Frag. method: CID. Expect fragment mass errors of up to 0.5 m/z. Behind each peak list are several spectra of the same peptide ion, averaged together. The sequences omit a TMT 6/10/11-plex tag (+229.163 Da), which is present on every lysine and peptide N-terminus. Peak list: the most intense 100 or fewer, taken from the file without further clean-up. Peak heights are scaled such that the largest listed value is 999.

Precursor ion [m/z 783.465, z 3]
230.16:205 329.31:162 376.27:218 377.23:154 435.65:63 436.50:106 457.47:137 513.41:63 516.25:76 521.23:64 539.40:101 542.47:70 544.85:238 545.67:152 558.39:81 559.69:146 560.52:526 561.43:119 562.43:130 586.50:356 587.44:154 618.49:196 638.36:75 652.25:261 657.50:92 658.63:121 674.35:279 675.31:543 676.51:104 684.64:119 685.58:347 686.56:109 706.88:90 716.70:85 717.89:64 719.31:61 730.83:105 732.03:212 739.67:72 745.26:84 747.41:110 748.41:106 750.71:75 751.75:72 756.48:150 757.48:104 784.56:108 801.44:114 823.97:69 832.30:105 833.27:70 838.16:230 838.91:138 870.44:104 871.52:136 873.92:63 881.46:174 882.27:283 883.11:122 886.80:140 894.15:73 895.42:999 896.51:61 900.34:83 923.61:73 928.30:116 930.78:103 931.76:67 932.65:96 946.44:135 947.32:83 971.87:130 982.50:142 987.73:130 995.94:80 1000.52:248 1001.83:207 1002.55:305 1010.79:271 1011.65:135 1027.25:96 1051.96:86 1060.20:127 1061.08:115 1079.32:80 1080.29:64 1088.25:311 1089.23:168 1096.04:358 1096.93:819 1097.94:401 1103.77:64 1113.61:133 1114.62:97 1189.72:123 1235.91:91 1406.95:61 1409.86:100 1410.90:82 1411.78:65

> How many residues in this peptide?
15 residues long.

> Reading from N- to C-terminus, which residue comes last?
Lysine, written K.

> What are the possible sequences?
#1 VQEVVSEIFGKNPSK (confident)

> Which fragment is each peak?
y1 376.27; y3 560.52; y4 674.35; y7 1235.91; y7++ 618.49; y8++ 675.31; y9++ 739.67; y12++ 882.27; y13++ 946.44; y14++ 1010.79; b1 329.31; b2 457.47; b3 586.50; b4 685.58; b6 871.52; b7 1000.52; b8 1113.61; b11++ 838.16; b12++ 895.42; y3-H2O 542.47; a3 558.39; y4-NH3 or a4 657.50; y3 M+1 561.43; b3 M+1 587.44; b4 M+1 686.56; b8 M+1 1114.62

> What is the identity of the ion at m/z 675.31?
m/z 675.31 is identified as y8++, representing the last 8 residues (IFGKNPSK), charge 2+.

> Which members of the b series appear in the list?
b1, b2, b3, b4, b6, b7, b8, b11 and b12.